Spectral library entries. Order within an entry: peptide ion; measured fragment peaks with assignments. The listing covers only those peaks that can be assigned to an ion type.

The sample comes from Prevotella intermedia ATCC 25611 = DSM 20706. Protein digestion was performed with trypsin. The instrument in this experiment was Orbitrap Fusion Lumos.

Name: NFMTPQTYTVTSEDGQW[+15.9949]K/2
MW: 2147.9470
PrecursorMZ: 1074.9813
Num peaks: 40
120.080 19 immonium F
129.102 8 y1-18
147.113 8 y1
226.119 50 PQ internal
233.096 30 MT internal
234.124 99 a2
262.119 100 b2
309.155 17 TPQ-18 internal
327.166 31 TPQ internal
331.177 13 y2-18
349.187 24 y2
376.132 13 b3-17
393.159 79 b3
459.233 8 y3-18
490.228 11 PQTY internal
494.208 16 b4
534.268 55 y4
591.280 12 PQTYT internal
649.294 30 y5
690.350 9 PQTYTV internal
760.319 9 y6-18
778.336 12 y6
819.875 10 y14-17^2
828.380 12 y14^2
847.354 8 y7-18
865.369 46 y7
949.396 9 y8-17
966.416 86 y8
1065.484 31 y9
1166.533 58 y10
1329.593 39 y11
1412.626 11 y12-18
1430.642 47 y12
1541.665 10 y13-17
1558.698 17 y13
1637.749 13 y14-18
1638.744 25 y14-18 isotope
1655.755 96 y14
1756.807 11 y15
1757.802 20 y15 isotope
Estimated confidence: 0.90

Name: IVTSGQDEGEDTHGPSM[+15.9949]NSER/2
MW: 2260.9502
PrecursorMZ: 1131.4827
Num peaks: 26
185.165 20 a2
213.160 29 b2
314.208 11 b3
505.237 21 y4
772.363 37 y7-64
829.382 100 y8-64
836.360 39 y7
893.380 64 y8
931.375 17 y17^2
942.887 18 y18-64^2
966.437 27 y9-64
974.877 15 y18^2
993.411 29 y19-64^2
1025.403 17 y19^2
1025.910 27 y19^2 isotope
1030.441 21 y9
1067.488 44 y10-64
1099.484 78 precursor-64^2
1122.469 15 precursor-18^2
1182.513 18 y11-64
1246.514 13 y11
1368.587 21 y13-64
1369.589 39 b13
1432.578 22 y13
1561.624 15 y14
1612.646 15 y15-64
Estimated confidence: 0.95

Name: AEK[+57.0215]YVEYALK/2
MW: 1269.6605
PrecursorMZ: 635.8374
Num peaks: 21
129.102 82 y1-18
130.086 47 y1-17
136.075 31 immonium Y
147.113 100 y1
173.092 38 a2
201.087 21 b2
260.197 62 y2
331.234 23 y3
369.177 27 b3-17
386.204 20 b3
494.298 34 y4
535.798 78 y8^2
549.267 18 b4
623.342 35 y5
648.336 21 b5
722.408 52 y6
777.379 37 b6
885.472 95 y7
940.440 30 b7
1011.477 41 b8
1070.588 28 y8
Estimated confidence: 0.90

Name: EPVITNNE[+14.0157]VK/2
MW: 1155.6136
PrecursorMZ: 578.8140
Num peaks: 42
86.096 16 immonium L/I
129.102 4 y1-18
130.086 3 y1-17
147.113 9 y1
169.133 4 PV-28 internal
185.165 19 VI-28 internal
187.144 2 IT-28 internal
197.129 4 PV internal
199.108 5 a2
209.092 19 b2-18
213.160 3 VI internal
215.139 4 IT internal
216.098 2 TN internal
227.103 3 b2
230.114 1 NE[+14.0157]-28 internal
246.181 5 y2
258.109 2 NE[+14.0157] internal
308.161 4 b3-18
326.172 3 b3
330.141 4 TNN internal
357.177 1 NE[+14.0157]V internal
372.152 4 NNE[+14.0157] internal
389.240 4 y3
416.233 2 y7^2
421.245 3 b4-18
443.227 1 ITNN internal
473.200 11 TNNE[+14.0157] internal
486.256 2 y4-17
503.283 7 y4
514.294 4 y9^2
522.293 4 b5-18
600.299 2 y5-17
617.326 21 y5
700.362 2 y6-18
701.347 5 y6-17
718.373 100 y6
813.446 2 y7-18
814.424 1 y7-17
831.457 42 y7
893.436 3 b8-18
913.502 2 y8-17
930.525 18 y8
Estimated confidence: 0.90